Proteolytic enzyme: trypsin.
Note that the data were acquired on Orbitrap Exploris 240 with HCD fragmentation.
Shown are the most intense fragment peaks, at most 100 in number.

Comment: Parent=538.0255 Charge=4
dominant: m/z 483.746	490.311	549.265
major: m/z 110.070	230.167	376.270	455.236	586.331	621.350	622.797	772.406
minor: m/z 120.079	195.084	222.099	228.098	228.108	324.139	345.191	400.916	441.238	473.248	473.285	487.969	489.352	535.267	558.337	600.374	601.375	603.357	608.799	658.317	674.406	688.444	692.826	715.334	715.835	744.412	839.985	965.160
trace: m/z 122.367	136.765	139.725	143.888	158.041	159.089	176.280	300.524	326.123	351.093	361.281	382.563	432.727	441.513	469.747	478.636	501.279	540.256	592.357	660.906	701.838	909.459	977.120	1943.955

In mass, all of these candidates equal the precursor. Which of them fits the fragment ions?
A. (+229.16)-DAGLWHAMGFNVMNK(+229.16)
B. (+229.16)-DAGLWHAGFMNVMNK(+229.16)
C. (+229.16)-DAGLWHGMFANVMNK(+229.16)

C, namely (+229.16)-DAGLWHGMFANVMNK(+229.16). The matched b and y ions number 10 for A, 10 for B and 13 for C.

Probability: 99%
Marked peaks:
110.070,H immonium
120.079,F immonium
159.089,W immonium
195.084,int HG
230.167,whole tag
324.139,int WH
326.123,int HGM
345.191,b_1
376.270,y_1
455.236,b_6++
473.248,b_3
473.285,y_2-NH3
483.746,b_7++
490.311,y_2
540.256,b_8-H2O++
549.265,b_8++
558.337,a_4
586.331,b_4
621.350,y_3
622.797,b_9++
658.317,b_10++
715.334,b_11++
744.412,a_5
772.406,b_5
909.459,b_6